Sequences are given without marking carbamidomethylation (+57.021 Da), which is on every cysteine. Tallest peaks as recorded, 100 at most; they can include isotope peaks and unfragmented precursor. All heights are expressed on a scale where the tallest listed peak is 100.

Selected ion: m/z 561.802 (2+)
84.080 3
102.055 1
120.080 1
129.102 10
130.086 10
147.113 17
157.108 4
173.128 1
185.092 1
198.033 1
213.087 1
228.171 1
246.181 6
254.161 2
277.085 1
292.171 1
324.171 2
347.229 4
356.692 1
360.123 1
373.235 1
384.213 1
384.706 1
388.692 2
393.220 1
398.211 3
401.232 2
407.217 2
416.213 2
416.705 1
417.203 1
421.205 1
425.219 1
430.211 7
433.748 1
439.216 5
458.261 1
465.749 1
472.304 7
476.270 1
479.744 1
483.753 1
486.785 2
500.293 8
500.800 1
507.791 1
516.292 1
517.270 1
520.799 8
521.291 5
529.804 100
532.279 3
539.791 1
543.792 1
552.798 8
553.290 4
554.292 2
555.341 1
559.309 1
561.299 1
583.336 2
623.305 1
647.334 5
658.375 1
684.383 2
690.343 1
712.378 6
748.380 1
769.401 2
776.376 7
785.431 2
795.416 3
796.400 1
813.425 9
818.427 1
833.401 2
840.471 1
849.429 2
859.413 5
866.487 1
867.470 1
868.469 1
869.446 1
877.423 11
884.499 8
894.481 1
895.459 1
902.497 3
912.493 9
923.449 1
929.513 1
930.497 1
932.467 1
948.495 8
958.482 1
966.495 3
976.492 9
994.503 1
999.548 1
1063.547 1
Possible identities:
- RPFVM[Oxidation]ETVK	confident
PTMs: oxidation on M5
Formula: C50H83N13O14S
Monoisotopic mass: 1121.5903 Da
Explained intensity: 78%
Cleavages seen: 8 of 8
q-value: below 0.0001
Neutral mass: 1121.589 Da
Order not fixed by the main ion series: none
Identified fragments: 84.080 = imm K-NH3, 102.055 = imm E, 120.080 = imm F, 129.102 = y1-H2O, 130.086 = y1-NH3, 147.113 = y1, 228.171 = y2-H2O, 246.181 = y2, 254.161 = b2, 324.171 = b5 2+, 347.229 = y3, 373.235 = a3, 388.692 = b6 2+, 401.232 = b3, 430.211 = b7-H2O 2+, 439.216 = b7 2+, 458.261 = y4-H2O, 472.304 = a4, 476.270 = y4, 479.744 = b8-H2O 2+, 483.753 = y8 2+, 500.293 = b4, 529.804 = precursor-CH4SO 2+, 552.798 = precursor-H2O 2+, 553.290 = precursor-NH3 2+, 559.309 = y5-CH4SO, 583.336 = b5-CH4SO, 623.305 = y5, 647.334 = b5, 658.375 = y6-CH4SO, 712.378 = b6-CH4SO, 748.380 = a6, 776.376 = b6, 813.425 = b7-CH4SO, 849.429 = a7, 859.413 = b7-H2O, 869.446 = y7, 877.423 = b7, 902.497 = y8-CH4SO, 912.493 = b8-CH4SO, 948.495 = a8, 958.482 = b8-H2O, 966.495 = y8, 976.492 = b8

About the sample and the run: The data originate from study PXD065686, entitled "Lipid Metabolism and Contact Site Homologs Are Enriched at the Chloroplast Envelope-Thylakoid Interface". Source organism: Lathyrus oleraceus. Sample conditions: material: chloroplast membrane fraction; extract: sucrose gradient membrane fraction, in-gel tryptic digest. The protease used was trypsin. MS used: Orbitrap Eclipse.